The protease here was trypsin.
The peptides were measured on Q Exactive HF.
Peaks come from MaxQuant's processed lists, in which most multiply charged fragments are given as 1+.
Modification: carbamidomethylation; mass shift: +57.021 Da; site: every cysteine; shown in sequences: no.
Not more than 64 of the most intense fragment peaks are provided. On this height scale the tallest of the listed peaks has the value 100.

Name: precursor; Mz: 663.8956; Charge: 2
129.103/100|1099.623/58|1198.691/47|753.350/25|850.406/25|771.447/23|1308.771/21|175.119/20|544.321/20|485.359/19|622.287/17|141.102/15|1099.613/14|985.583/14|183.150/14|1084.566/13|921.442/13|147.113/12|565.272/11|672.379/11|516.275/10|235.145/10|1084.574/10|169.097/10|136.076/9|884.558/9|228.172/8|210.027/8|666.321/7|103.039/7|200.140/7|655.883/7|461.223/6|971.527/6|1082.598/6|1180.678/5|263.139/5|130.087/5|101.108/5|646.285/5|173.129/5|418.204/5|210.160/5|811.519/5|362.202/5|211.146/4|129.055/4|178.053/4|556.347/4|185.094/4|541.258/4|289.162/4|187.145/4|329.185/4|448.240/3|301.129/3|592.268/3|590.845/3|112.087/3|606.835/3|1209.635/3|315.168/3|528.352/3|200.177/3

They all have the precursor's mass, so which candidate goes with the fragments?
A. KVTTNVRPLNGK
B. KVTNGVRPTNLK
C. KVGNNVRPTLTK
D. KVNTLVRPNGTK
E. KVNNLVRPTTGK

Answer: D
Count the b and y ions that match: 6 for A, 6 for B, 6 for C, 12 for D and 7 for E.

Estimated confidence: near certain
Matched peaks:
a1: 101.108
imm R-NH3: 112.087
y1-H2O: 129.103
y1-NH3: 130.087
y1: 147.113
a2: 200.177
b2-H2O: 210.160
b2-NH3: 211.146
b2: 228.172
int VNT: 315.168
int NTL: 329.185
y5: 516.275
a5: 528.352
b5: 556.347
b11^2: 590.845
y6: 672.379
y7: 771.447
b7: 811.519
y9: 985.583
y10-NH3: 1082.598
y10: 1099.623
b11: 1180.678
y11: 1198.691